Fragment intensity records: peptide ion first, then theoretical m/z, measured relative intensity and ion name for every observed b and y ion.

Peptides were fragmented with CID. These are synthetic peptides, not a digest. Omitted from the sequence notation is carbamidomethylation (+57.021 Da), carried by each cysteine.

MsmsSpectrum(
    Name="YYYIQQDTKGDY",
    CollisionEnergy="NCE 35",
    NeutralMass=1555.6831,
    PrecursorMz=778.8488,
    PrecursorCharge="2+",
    Mz=np.array([297.108, 327.134, 354.130, 482.225, 490.197, 583.272, 602.288, 603.281, 615.786, 630.798, 688.312, 697.317, 698.299, 731.340, 826.358, 859.398, 954.416, 974.425, 1067.500, 1075.473, 1203.568, 1230.564, 1260.589, 1375.616]),
    intensity=np.array([1, 12, 3, 5, 19, 7, 4, 10, 6, 6, 100, 4, 10, 10, 10, 6, 18, 5, 14, 6, 11, 16, 4, 7]),
    ann=["y2", "b2", "y3", "y4", "b3", "y5", "b9^2+", "b4", "y10^2+", "b10^2+", "b11^2+", "y11^2+", "y6", "b5", "y7", "b6", "y8", "b7", "y9", "b8", "b9", "y10", "b10", "b11"]
)

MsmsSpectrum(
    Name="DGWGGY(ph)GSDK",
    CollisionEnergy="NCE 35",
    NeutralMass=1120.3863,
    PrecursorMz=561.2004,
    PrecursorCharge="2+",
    Mz=np.array([173.056, 262.140, 349.172, 359.135, 382.137, 406.193, 416.156, 473.178, 475.176, 503.687, 649.223, 706.244, 716.208, 763.266, 860.261, 949.345, 975.288]),
    intensity=np.array([1, 2, 20, 22, 1, 8, 11, 5, 33, 6, 11, 25, 2, 100, 1, 2, 4]),
    ann=["b2", "y2", "y3", "b3", "y7^2+", "y4", "b4", "b5", "y8^2+", "y9^2+", "y5", "y6", "b6", "y7", "b8", "y8", "b9"]
)

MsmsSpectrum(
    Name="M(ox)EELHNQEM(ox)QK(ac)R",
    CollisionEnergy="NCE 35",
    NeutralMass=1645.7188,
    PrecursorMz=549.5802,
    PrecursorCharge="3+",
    Mz=np.array([175.119, 277.085, 310.663, 328.639, 345.224, 375.184, 385.661, 406.128, 439.213, 449.690, 473.283, 496.235, 514.211, 519.212, 564.764, 587.729, 620.318, 621.306, 651.758, 656.271, 685.828, 736.811, 749.361, 750.349, 770.314, 877.420, 898.372, 991.463, 1027.415]),
    intensity=np.array([4, 11, 7, 2, 10, 4, 6, 13, 4, 11, 30, 22, 22, 17, 16, 7, 42, 69, 3, 9, 100, 7, 19, 39, 5, 4, 5, 4, 2]),
    ann=["y1", "b2", "y4^2+", "b5^2+", "y2", "y5^2+", "b6^2+", "b3", "y6^2+", "b7^2+", "y3", "y7^2+", "b8^2+", "b4", "y8^2+", "b9^2+", "y4", "y9^2+", "b10^2+", "b5", "y10^2+", "b11^2+", "y5", "y11^2+", "b6", "y6", "b7", "y7", "b8"]
)